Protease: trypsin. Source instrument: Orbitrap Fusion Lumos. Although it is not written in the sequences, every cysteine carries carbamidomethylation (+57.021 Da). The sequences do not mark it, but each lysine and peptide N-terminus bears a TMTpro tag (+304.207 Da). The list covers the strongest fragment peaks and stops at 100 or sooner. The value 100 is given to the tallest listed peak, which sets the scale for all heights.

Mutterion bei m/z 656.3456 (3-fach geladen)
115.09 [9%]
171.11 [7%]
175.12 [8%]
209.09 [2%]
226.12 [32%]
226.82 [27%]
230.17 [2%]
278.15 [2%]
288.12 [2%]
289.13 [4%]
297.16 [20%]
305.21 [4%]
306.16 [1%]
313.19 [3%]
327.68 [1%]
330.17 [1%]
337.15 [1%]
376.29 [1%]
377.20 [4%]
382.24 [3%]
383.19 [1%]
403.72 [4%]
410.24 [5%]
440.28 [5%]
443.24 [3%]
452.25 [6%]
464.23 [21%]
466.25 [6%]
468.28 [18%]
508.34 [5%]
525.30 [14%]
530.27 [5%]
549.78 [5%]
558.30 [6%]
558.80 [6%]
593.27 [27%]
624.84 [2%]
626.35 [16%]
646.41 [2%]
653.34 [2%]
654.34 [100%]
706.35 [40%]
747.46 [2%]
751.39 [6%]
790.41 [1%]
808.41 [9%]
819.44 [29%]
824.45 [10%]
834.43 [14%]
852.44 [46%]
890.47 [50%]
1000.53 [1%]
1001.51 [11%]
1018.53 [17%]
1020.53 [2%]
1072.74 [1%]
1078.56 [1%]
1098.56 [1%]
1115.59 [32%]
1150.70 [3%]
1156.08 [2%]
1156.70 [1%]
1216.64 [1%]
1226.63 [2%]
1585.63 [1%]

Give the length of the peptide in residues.
15 residues.

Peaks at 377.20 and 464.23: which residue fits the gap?
Here the gap is 87.03, a match for serine (S) with its residue mass of 87.03.

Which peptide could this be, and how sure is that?
1. YGEPTPQALLESAMR (firm)

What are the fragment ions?
175.12 → y(1)
226.12 → internal PQ
288.12 → internal ESA
289.13 → y(2)-NH3
297.16 → internal PQA
305.21 → whole tag
306.16 → y(2)
313.19 → internal QAL
330.17 → internal LES
377.20 → y(3)
410.24 → internal PQAL
440.28 → a(1)
464.23 → y(4)
468.28 → b(1)
525.30 → b(2)
549.78 → y(10)-NH3++
558.30 → y(10)++
558.80 → y(10)++ M+1
593.27 → y(5)
626.35 → a(3)
654.34 → b(3)
706.35 → y(6)
751.39 → b(4)
819.44 → y(7)
824.45 → a(5)
834.43 → b(5)-H2O
852.44 → b(5)
890.47 → y(8)
1000.53 → y(9)-H2O
1001.51 → y(9)-NH3
1018.53 → y(9)
1098.56 → y(10)-NH3
1115.59 → y(10)
1216.64 → y(11)

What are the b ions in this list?
b1, b2, b3, b4 and b5.

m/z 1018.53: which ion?
It is y(9) at m/z 1018.53: the last 9 residues (QALLESAMR), charge 1+.

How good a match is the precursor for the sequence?
The m/z should be 656.3458 in theory, so the error is -0.2 ppm.

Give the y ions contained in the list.
y1, y2, y3, y4, y5, y6, y7, y8, y9, y10 and y11.